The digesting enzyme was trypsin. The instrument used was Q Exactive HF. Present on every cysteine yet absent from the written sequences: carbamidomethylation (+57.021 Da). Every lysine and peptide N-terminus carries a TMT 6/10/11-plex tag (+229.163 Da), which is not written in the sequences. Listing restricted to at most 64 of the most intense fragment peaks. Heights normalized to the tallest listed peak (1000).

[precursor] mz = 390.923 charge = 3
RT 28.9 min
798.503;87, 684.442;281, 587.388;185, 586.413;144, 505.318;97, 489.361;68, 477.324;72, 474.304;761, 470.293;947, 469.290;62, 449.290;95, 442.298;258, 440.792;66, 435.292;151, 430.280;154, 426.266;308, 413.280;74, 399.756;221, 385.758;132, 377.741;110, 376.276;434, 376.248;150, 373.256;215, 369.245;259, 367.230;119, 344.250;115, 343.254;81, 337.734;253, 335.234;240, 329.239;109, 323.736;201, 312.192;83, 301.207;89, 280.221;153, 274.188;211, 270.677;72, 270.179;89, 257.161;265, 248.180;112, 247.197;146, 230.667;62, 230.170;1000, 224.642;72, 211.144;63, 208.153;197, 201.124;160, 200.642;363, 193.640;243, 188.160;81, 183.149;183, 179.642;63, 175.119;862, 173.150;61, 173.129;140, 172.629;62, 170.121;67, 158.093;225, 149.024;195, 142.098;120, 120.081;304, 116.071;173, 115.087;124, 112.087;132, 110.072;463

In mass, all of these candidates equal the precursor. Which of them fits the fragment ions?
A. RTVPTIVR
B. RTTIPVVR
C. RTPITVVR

C, i.e. RTPITVVR. Matching the b and y ions to the spectrum gives 5 for A, 8 for B and 10 for C.

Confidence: 99%
Matched peaks:
* 112.087 = immonium R-NH3
* 158.093 = y1-NH3
* 175.119 = y1
* 193.640 = b1^2
* 230.170 = whole tag
* 257.161 = y2-NH3
* 274.188 = y2
* 312.192 = internal-TPI
* 373.256 = y3
* 399.756 = b5^2
* 449.290 = b6^2
* 470.293 = b2-NH3
* 474.304 = y4
* 587.388 = y5
* 684.442 = y6
* 798.503 = b5